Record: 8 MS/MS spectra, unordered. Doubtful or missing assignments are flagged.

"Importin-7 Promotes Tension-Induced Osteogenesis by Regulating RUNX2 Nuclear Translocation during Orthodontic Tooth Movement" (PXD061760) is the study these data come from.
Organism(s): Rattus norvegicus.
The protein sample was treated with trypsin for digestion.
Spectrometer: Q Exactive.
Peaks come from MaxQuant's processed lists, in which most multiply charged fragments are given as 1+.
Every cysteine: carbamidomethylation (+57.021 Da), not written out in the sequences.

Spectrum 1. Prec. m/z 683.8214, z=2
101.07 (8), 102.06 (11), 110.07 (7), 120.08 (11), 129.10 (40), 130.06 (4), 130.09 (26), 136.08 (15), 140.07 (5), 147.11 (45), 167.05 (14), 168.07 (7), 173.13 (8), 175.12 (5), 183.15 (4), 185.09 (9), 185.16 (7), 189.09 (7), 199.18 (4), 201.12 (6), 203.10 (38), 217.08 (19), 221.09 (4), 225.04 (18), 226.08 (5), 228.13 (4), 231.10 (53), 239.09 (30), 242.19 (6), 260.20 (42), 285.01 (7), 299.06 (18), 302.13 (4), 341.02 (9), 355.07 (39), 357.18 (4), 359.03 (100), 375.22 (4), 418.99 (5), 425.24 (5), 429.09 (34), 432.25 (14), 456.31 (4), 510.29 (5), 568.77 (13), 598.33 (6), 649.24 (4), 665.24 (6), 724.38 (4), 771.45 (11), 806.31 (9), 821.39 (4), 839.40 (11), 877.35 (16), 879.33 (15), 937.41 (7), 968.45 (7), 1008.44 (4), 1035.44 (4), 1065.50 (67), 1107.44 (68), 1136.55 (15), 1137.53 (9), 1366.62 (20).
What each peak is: 102.06 [Imm-E], 129.10 [y_1-H2O], 130.09 [y_1-NH3], 147.11 [y_1], 203.10 [a_2], 231.10 [b_2], 242.19 [y_2-H2O], 260.20 [y_2], 302.13 [b_3], 375.22 [y_3], 568.77 [y_10^2], 724.38 [y_6], 821.39 [y_7-H2O], 879.33 [b_8], 968.45 [y_8], 1065.50 [y_9], 1107.44 [b_10], 1136.55 [y_10], 1366.62 [precursor]
Interpretation: TEAPEDVDLDLK with a sodium ion in place of a proton (+21.982 Da) (unlocalised) (probable)
Taxon: Rattus norvegicus

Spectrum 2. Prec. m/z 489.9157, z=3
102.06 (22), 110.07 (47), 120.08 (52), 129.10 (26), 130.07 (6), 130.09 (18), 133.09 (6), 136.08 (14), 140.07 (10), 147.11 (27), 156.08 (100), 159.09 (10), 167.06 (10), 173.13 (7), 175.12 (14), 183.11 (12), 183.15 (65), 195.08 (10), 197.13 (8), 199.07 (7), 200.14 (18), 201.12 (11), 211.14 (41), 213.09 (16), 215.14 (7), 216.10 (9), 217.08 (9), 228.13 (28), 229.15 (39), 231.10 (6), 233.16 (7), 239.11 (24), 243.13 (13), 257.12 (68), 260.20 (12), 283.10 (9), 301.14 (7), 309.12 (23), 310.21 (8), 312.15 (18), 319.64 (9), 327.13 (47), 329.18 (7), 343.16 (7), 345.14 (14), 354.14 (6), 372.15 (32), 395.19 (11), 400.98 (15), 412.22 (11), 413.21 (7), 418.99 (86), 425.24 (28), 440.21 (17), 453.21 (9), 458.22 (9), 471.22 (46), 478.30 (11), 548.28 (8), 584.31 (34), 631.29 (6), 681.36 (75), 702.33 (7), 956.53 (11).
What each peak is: 102.06 [a_1], 110.07 [Imm-H], 156.08 [y_1], 173.13 [internal-SL-CO], 183.11 [internal-SL-H2O], 183.15 [internal-LP-CO], 199.07 [internal-ES-H2O], 200.14 [internal-NL-CO], 201.12 [internal-SL], 211.14 [internal-LP], 213.09 [b_2-H2O], 215.14 [internal-LE-CO], 216.10 [internal-TN], 217.08 [internal-ES], 228.13 [internal-NL], 231.10 [b_2], 239.11 [y_2-H2O], 243.13 [internal-LE], 257.12 [y_2], 310.21 [internal-PLV], 327.13 [b_3-H2O], 329.18 [internal-TNL], 345.14 [b_3], 354.14 [y_3-H2O], 372.15 [y_3], 425.24 [internal-PLVD], 440.21 [b_4-H2O], 453.21 [y_4-H2O], 458.22 [b_4], 471.22 [y_4], 584.31 [y_5], 681.36 [y_6]
Interpretation: ETNLESLPLVDTH (confident)
Chemical formula: C63H102N16O24 | Theoretical neutral mass: 1466.7253 Da | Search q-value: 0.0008 | Taxon: Rattus norvegicus | Specificity: one end was not made by the enzyme

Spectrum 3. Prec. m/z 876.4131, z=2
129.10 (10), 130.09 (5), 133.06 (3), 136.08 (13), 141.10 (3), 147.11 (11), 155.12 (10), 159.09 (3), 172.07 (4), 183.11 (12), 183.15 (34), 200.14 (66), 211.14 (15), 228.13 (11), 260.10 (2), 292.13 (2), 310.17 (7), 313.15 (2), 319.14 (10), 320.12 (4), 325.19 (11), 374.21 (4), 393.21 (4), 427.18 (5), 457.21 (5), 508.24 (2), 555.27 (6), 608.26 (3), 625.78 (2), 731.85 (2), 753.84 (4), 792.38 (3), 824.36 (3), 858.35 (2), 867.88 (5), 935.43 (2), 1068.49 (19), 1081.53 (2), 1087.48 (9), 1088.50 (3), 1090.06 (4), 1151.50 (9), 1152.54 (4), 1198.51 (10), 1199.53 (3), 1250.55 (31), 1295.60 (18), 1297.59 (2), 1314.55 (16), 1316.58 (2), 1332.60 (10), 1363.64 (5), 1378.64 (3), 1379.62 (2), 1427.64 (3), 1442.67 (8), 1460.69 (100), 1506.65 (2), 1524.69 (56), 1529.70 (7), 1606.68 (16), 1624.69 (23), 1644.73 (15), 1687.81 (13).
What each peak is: 129.10 [y_1-H2O], 130.09 [y_1-NH3], 136.08 [Imm-Y], 147.11 [y_1], 200.14 [a_2], 228.13 [b_2], 310.17 [y_2], 325.19 [b_3], 374.21 [internal-PIY], 393.21 [y_3-CH4SO], 457.21 [y_3], 508.24 [y_4-CH4SO], 753.84 [y_12-H2O^2], 867.88 [precursor-NH3^2], 935.43 [y_7], 1081.53 [b_9], 1151.50 [y_9], 1250.55 [y_10-CH4SO], 1295.60 [b_11], 1314.55 [y_10], 1363.64 [y_11-CH4SO], 1427.64 [y_11], 1442.67 [b_12], 1460.69 [y_12-CH4SO], 1524.69 [y_12]
Interpretation: NLPIYSEEIVDM(+15.99)YK, carrying a sodium ion in place of a proton (+21.982 Da) at an undetermined site (probable)
Taxon: Rattus norvegicus

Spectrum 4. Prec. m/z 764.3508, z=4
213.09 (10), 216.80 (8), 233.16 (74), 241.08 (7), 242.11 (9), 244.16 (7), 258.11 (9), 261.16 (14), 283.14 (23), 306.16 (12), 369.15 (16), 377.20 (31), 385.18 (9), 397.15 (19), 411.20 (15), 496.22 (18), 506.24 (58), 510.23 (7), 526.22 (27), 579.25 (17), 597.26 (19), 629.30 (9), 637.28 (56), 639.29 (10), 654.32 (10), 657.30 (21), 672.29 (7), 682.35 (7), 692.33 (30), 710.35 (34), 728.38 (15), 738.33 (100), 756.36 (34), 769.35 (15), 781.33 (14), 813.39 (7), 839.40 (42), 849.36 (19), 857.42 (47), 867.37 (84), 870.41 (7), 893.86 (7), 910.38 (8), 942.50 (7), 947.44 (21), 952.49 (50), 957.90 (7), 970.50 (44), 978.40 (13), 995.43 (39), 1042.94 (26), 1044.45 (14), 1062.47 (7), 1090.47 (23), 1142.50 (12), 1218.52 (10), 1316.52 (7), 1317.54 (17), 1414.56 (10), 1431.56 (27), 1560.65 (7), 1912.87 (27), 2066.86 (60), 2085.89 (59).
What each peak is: 233.16 [a_2], 258.11 [internal-QE], 261.16 [b_2], 283.14 [internal-PGQ], 306.16 [y_2], 377.20 [y_3], 411.20 [internal-PGQQ], 506.24 [y_4], 526.22 [internal-PGQQD], 637.28 [y_5], 639.29 [b_6-NH3], 738.33 [y_6], 839.40 [b_8-NH3], 849.36 [y_7-H2O], 867.37 [y_7], 893.86 [y_14-NH3^2], 952.49 [b_9-NH3], 978.40 [y_8-NH3], 995.43 [y_8], 1142.50 [y_9], 1560.65 [y_12], 1912.87 [b_17], 2085.89 [y_17]
Interpretation: FLSNGHVTIPGQQDK(+27.99)DM(+15.99)FQETMEAMR (unlikely); else FLSNGHVTIP(+15.99)GQQDK(+27.99)DMFQETMEAMR (unlikely)
The fragments leave the site open.

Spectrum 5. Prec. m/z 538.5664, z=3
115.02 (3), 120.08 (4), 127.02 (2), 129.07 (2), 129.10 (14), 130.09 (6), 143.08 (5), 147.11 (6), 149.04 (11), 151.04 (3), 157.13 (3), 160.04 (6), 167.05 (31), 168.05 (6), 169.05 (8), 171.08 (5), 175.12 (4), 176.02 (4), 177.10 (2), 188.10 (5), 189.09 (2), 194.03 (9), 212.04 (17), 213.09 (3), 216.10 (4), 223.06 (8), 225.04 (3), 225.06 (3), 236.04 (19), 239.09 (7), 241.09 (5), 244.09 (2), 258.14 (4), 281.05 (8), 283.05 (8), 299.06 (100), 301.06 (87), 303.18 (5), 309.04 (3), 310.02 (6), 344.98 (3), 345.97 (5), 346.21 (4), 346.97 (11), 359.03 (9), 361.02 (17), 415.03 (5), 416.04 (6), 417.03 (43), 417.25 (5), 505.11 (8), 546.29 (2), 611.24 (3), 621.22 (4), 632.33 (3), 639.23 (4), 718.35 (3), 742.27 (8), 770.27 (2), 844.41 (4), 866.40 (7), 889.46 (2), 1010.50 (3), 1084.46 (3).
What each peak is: none made
Interpretation: no confident match

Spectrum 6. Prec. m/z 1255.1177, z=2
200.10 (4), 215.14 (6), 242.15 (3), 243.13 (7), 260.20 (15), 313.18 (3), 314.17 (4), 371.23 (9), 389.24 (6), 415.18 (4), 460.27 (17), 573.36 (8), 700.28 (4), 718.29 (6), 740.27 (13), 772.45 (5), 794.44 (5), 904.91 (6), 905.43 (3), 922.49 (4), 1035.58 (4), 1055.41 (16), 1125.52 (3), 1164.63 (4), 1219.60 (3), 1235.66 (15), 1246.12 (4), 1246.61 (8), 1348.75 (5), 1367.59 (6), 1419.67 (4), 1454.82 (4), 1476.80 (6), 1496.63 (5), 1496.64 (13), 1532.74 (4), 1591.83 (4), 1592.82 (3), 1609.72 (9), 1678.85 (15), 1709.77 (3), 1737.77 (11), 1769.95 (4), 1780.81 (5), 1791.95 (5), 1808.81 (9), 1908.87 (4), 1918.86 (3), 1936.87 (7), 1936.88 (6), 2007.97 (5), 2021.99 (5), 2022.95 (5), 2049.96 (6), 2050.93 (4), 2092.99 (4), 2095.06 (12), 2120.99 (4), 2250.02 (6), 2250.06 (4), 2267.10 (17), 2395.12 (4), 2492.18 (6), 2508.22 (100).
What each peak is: 200.10 [internal-QA], 215.14 [a_2], 242.15 [internal-QI], 243.13 [b_2], 260.20 [y_2], 313.18 [internal-QIA], 314.17 [internal-IAE], 371.23 [y_3-H2O], 389.24 [y_3], 415.18 [b_4], 460.27 [y_4], 573.36 [y_5], 700.28 [b_7-H2O], 718.29 [b_7], 772.45 [y_7], 1164.63 [y_10], 1235.66 [y_11], 1246.12 [precursor-H2O^2], 1246.61 [precursor-NH3^2], 1348.75 [y_12], 1476.80 [y_13], 1496.63 [b_14], 1591.83 [y_14], 1609.72 [b_15], 1678.85 [y_15], 1737.77 [b_16], 1780.81 [a_17], 1791.95 [y_16], 1808.81 [b_17], 1908.87 [a_18], 1918.86 [b_18-H2O], 1936.87 [b_18], 2049.96 [b_19], 2092.99 [a_20], 2095.06 [y_19], 2120.99 [b_20], 2250.02 [b_21], 2250.06 [y_21-NH3], 2267.10 [y_21]
Interpretation: LEGDSTDLSDQIAELQAQIAELK + a sodium ion in place of a proton (+21.982 Da) (site open) (probable)
Taxon: Rattus norvegicus

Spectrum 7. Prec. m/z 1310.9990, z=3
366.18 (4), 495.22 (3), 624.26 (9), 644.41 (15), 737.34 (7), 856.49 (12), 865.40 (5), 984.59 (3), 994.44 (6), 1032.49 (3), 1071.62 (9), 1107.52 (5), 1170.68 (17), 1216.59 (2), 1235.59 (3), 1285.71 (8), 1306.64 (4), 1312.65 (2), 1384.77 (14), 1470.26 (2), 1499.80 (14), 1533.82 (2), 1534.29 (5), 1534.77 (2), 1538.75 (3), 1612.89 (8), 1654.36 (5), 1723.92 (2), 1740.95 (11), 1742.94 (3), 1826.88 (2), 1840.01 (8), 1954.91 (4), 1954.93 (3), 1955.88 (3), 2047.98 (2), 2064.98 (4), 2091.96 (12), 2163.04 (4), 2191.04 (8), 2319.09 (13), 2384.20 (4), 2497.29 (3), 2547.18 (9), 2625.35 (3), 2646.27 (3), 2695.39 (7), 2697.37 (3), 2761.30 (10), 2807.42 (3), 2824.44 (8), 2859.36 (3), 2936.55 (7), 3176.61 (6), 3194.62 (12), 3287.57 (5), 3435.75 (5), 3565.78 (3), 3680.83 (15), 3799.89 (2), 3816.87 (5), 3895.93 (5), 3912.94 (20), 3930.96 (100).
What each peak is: 366.18 [b_3], 495.22 [b_4], 624.26 [b_5], 644.41 [y_6], 737.34 [b_6], 856.49 [y_8], 865.40 [b_7], 984.59 [y_9], 994.44 [b_8], 1071.62 [y_10], 1107.52 [b_9], 1170.68 [y_11], 1216.59 [b_20^2], 1235.59 [b_10], 1285.71 [y_12], 1306.64 [b_11], 1384.77 [y_13], 1499.80 [y_14], 1612.89 [y_15], 1654.36 [y_29^2], 1723.92 [y_16-NH3], 1740.95 [y_16], 1840.01 [y_17], 1954.91 [b_16], 2091.96 [b_17], 2163.04 [a_18], 2191.04 [b_18], 2319.09 [b_19], 2384.20 [y_21], 2497.29 [y_22], 2547.18 [b_21], 2625.35 [y_23], 2646.27 [b_22], 2761.30 [b_23], 2807.42 [y_25-NH3], 2824.44 [y_25], 3176.61 [y_28-H2O], 3194.62 [y_28], 3287.57 [b_28], 3565.78 [y_31], 3680.83 [y_32], 3799.89 [y_33-H2O], 3930.96 [precursor]
Interpretation: LHDEEIQELQAQIQEQHVQIDVDVSKPDLTAALR with a sodium ion in place of a proton (+21.982 Da); the site is not settled (probable)
Taxon: Rattus norvegicus

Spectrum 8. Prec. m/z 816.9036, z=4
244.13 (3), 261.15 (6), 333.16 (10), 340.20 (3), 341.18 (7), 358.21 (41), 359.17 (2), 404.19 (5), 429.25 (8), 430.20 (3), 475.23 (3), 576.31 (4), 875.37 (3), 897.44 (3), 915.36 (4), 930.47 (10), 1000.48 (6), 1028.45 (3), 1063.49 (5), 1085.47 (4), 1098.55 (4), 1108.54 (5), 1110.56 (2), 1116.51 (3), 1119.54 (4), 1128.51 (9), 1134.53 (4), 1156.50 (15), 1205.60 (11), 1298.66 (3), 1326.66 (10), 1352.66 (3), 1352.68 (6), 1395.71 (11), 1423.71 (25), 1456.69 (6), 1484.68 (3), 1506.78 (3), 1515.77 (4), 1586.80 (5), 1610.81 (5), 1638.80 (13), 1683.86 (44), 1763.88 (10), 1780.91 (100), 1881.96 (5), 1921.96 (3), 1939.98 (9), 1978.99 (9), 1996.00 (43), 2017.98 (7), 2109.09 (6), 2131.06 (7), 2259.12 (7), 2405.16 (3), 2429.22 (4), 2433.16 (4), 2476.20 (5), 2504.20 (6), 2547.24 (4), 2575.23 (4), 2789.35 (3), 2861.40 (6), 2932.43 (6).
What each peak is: 244.13 [y_2-NH3], 261.15 [y_2], 333.16 [b_3], 340.20 [y_3-H2O], 341.18 [y_3-NH3], 358.21 [y_3], 404.19 [b_4], 429.25 [y_4], 475.23 [b_5], 576.31 [y_5], 915.36 [b_9], 930.47 [y_9], 1028.45 [b_10], 1085.47 [b_11], 1098.55 [y_11], 1110.56 [y_23-NH3^2], 1128.51 [a_12], 1156.50 [b_12], 1456.69 [a_16], 1484.68 [b_16], 1515.77 [y_14], 1586.80 [y_15], 1683.86 [y_16], 1763.88 [y_17-NH3], 1780.91 [y_17], 1881.96 [y_18], 1921.96 [y_19-NH3], 1978.99 [y_20-NH3], 1996.00 [y_20], 2109.09 [y_21], 2861.40 [y_29], 2932.43 [y_30]
Interpretation: FGQAATMEGIGAIGGTPPAFNRPAPGAEFAPNK with a sodium ion in place of a proton (+21.982 Da); the site is not settled (probable)